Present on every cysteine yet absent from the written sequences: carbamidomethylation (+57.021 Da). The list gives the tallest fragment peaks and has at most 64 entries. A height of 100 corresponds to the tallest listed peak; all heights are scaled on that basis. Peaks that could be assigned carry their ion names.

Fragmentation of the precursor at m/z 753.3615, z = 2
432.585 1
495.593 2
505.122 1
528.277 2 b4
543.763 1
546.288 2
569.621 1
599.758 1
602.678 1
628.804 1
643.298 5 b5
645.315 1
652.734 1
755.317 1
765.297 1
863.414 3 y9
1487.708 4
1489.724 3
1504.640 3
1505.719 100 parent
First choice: ERLEN(+0.98)GASGVETSR (confidence 60%)

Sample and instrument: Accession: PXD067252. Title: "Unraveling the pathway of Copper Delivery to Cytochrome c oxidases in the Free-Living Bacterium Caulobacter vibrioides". Taxon: Caulobacter vibrioides NA1000. Experimental condition: strain: NA1000; material: whole cells. The digesting enzyme was trypsin. Instrument of acquisition: timsTOF Pro.